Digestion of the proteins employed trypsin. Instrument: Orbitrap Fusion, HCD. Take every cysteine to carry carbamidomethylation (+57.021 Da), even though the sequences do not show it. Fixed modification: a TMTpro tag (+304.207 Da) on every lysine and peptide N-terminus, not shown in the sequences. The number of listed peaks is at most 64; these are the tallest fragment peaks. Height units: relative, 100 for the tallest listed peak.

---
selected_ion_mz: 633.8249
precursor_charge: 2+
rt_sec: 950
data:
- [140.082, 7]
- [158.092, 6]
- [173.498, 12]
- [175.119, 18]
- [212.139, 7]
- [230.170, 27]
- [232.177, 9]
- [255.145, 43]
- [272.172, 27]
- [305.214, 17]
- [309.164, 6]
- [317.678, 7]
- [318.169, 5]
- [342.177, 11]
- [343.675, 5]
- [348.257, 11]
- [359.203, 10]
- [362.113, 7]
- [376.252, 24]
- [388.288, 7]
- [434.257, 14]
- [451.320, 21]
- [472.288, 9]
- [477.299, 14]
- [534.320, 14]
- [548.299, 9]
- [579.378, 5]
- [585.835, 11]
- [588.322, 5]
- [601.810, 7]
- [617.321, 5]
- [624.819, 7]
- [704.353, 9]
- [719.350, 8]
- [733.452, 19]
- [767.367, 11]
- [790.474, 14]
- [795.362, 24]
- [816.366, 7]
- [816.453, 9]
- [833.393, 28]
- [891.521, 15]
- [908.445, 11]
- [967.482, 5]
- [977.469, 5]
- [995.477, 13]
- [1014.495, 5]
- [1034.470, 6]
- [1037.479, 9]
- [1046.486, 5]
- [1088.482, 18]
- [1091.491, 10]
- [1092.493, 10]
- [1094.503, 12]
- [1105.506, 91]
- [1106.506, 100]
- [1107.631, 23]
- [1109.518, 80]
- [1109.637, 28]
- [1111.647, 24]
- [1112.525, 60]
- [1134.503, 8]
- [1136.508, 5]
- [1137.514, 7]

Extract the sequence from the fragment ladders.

Precursor (2+) at m/z 633.8249: neutral mass 1265.635 Da.

y series from the C-terminal end, starting value H2O + H+ (19.018):
y1 175.119: +156.101 = R
y2 272.172: +97.053 = P
y3 359.203: +87.031 = S
y4 472.288: +113.085 = L/I
y6 719.350: +247.062 = a gap consistent with C(+57.02) + S
y7 833.393: +114.043 = N
Gap from the last y ion to MH+: 433.25 = E with the terminal +304.21

b-ion series, N-terminus onward, starting at 1.007 (a proton):
b1 434.257: +433.250 = E with the terminal +304.21
b2 548.299: +114.042 = N
b4 795.362: +247.063 = a gap consistent with C(+57.02) + S
b5 908.445: +113.083 = L/I
b6 995.477: +87.032 = S
Between the last b ion and the whole peptide (MH+ - H2O): 253.15 = a gap consistent with P + R

Sequence with mass gaps: EN<247.063>LSPR. I and L are not distinguished.

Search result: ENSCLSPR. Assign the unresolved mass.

The gap of 247.063 is SC[Carbamidomethyl], calculated 247.063.
Its calculated mass is 1265.636 Da, and the precursor gives 1265.635.

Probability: 99%
Ion assignments: 158.092 (y1-NH3) | 175.119 (y1) | 255.145 (y2-NH3) | 272.172 (y2) | 305.214 (tag ion) | 342.177 (y3-NH3) | 359.203 (y3) | 362.113 (int(NSC)) | 434.257 (b1) | 472.288 (y4) | 548.299 (b2) | 617.321 (b3-H2O) | 624.819 (p-H2O^2) | 719.350 (y6) | 767.367 (a4) | 795.362 (b4) | 816.366 (y7-NH3) | 833.393 (y7) | 908.445 (b5) | 967.482 (a6) | 977.469 (b6-H2O) | 995.477 (b6)
Further peaks fit a co-eluting peptide: ATGPGQK, 2+, precursor 633.89. Ions: 451.320 (y1) | 477.299 (b2) | 534.320 (b3) | 579.378 (y2) | 733.452 (y4) | 790.474 (y5) | 816.453 (b6) | 891.521 (y6)